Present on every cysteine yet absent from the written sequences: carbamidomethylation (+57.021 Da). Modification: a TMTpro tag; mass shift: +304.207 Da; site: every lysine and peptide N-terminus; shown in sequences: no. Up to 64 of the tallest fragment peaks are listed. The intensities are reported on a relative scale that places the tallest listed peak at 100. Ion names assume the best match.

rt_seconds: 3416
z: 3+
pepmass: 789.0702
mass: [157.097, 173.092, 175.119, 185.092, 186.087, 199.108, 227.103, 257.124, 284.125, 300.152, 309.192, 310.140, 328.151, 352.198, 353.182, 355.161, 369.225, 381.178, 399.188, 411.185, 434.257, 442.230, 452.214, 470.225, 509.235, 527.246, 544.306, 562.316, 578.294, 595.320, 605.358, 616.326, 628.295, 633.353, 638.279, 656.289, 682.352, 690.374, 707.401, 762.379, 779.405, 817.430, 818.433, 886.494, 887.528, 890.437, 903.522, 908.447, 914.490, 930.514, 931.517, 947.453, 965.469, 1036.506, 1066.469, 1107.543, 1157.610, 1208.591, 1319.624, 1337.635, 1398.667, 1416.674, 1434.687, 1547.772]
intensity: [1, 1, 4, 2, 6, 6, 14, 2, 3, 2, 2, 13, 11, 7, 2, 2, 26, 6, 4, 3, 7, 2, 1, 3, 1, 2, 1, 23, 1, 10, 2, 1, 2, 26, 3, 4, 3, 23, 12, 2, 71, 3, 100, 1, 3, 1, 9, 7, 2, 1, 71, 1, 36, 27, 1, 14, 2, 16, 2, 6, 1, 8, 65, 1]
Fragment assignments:
  157.097 int. PS-CO
  173.092 int. TA
  175.119 y1
  185.092 int. PS
  186.087 int. GQ
  199.108 int. PE-CO
  227.103 int. PE
  257.124 int. QAG
  284.125 int. GEP
  310.140 int. PET-H2O
  328.151 int. PET
  352.198 y3-NH3
  355.161 int. AGEP
  369.225 y3
  399.188 int. PETA
  411.185 int. EPSP
  434.257 b1
  470.225 int. PETAA
  527.246 int. PETAAG
  544.306 b2-H2O
  562.316 b2
  578.294 y5-NH3
  595.320 y5
  605.358 a3
  616.326 b3-NH3
  633.353 b3
  682.352 y6
  690.374 b4
  762.379 y7-NH3
  779.405 y7
  818.433 b5
  890.437 y8-H2O
  903.522 a6
  908.447 y8
  914.490 b6-NH3
  931.517 b6
  947.453 y9-H2O
  965.469 y9
  1036.506 y10
  1107.543 y11
  1157.610 b8
  1208.591 y12
  1319.624 y13-H2O
  1337.635 y13
  1416.674 y14-H2O
  1434.687 y14
  1547.772 y15
Peptide candidates:
  EQAGQIPETAAGEPSPEPPR - confident
Mods: only the fixed ones
Precursor error: +0.2 ppm
Matched intensity: 93%
Backbone bonds with an ion: 17 of 19

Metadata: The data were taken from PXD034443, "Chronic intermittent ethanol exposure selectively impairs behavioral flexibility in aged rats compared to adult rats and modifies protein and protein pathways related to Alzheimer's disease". Biological source: Rattus norvegicus. Experimental condition: material: hippocampus; time: young adult (8 weeks old at start); tmt mix: ethanol gavage and water gavage rats; fraction: 3. The peptides result from digestion with trypsin. Instrument of acquisition: Q Exactive HF.